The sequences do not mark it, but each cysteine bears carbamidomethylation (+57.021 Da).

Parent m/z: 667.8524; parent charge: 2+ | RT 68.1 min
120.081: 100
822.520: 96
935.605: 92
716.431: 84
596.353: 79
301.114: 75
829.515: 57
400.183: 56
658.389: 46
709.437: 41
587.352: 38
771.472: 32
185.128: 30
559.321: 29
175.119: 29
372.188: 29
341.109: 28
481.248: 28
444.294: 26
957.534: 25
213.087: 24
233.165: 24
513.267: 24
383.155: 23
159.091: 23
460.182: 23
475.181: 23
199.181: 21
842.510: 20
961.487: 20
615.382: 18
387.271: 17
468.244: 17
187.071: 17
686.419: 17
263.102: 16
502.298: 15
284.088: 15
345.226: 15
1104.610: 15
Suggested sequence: ETFDALVDGIVR, 99%
Formula: C59H95N15O20 | Calculated mass: 1333.6878 Da | Cleavages seen: 9 of 11 | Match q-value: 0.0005 | Protein match: Neutral ceramidase (PSYICH_LOCUS514, A0A9P0G7H4) | Location: 137-148 | Taxon: Psylliodes chrysocephalus | Neutral mass: 1333.690 Da | Order not shown by the fragments: E1-T2, I10-V11
Peak assignments: 175.12 y1; 387.27 y3; 444.29 y4; 559.32 y5; 658.39 y6; 771.47 y7; 842.51 y8; 957.53 y9; 1104.61 y10; 213.09 b2-H2O; 475.18 b4-H2O; 120.08 imm(F)

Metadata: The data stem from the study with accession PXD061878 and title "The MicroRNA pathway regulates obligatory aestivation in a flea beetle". The sample was prepared from Psylliodes chrysocephalus. The study asks whether the microRNA pathway regulates obligatory summer dormancy (aestivation) in the cabbage stem flea beetle. Female adults fed dsRNA against Dicer-1 and Drosha, or control dsRNA against GFP, were sampled before aestivation (5 days) and during aestivation (15 days), with controls also at 30 days. Whole-body proteomes were compared by label-free quantification. Protease: trypsin. How were the spectra acquired? On Q Exactive, using HCD.